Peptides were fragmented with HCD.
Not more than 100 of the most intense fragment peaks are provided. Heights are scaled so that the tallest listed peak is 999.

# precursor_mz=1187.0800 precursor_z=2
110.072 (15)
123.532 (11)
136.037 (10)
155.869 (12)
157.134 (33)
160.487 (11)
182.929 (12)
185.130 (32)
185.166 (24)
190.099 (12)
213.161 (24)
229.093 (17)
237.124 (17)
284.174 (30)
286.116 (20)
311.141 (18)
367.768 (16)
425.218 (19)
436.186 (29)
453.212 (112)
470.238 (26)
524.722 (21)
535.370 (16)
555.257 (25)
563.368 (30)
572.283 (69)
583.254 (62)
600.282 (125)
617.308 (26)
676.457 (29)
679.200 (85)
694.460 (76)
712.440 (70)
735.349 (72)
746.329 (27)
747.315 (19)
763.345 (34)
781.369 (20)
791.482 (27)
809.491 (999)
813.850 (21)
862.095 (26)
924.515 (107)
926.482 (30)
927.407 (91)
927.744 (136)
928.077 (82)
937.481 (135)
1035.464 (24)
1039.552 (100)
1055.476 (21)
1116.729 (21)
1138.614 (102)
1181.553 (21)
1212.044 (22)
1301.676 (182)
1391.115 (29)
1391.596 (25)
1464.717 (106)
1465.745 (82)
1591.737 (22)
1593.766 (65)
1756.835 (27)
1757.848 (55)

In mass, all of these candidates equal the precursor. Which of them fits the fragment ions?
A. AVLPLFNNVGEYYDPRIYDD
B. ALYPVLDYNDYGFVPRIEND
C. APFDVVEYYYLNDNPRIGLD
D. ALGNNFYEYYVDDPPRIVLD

Answer: D
Counting the matched b and y ions gives 0 for A, 1 for B, 0 for C and 12 for D.

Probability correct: 99%
Annotation:
| m/z | ion |
|---|---|
| 157.134 | a2 |
| 185.130 | b2 |
| 185.166 | internal IV-CO |
| 213.161 | internal IV |
| 229.093 | internal NN |
| 286.116 | internal GNN |
| 311.141 | internal FY |
| 453.212 | b5-NH3 |
| 470.238 | b5 |
| 563.368 | internal PPRIV |
| 600.282 | b6-NH3 |
| 617.308 | b6 |
| 676.457 | internal PPRIVL |
| 712.440 | y6 |
| 763.345 | b7-NH3 |
| 791.482 | y7-H2O |
| 809.491 | y7 |
| 924.515 | y8 |
| 1039.552 | y9 |
| 1138.614 | y10 |
| 1301.676 | y11 |
| 1464.717 | y12 |
| 1593.766 | y13 |
| 1756.835 | y14 |
| 1757.848 | y14 iso1 |